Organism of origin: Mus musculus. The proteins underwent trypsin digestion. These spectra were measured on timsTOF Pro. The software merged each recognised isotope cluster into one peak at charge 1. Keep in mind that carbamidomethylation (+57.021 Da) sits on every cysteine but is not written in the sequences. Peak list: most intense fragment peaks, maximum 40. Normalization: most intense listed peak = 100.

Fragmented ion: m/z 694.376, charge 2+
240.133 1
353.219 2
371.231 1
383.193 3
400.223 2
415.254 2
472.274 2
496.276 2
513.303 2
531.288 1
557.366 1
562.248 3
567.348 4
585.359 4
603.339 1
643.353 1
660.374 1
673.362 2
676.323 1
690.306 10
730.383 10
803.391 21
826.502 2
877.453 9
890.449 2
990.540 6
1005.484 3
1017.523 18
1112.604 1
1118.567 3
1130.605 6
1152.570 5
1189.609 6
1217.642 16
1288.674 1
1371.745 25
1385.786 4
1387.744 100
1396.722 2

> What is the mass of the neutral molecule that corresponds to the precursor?
Result 1386.737 Da; calc: (m/z − 1.00728) × 2.

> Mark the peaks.
562.248 = y4, 690.306 = y5 +Q, 803.391 = y6 +L, 1017.523 = y7 +K[+86.0368], 1130.605 = y8 +I, 1217.642 = y9 +S, 371.231 = b4, 585.359 = b5 +K[+86.0368], 826.502 = b7 +LQ, 1112.604 = y8-H2O, 240.133 = b3-H2O, 353.219 = b4-H2O, 567.348 = b5-H2O, 557.366 = a5, 1387.744 = precursor, 415.254 = int. SIK[+86.0368]

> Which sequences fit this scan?
GISIK[+86.0368]LQEEER
Match probability: 90%

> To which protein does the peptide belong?
Small ribosomal subunit protein eS17 (Rps17, P63276), residues 68 to 78.

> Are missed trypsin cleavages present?
It has none.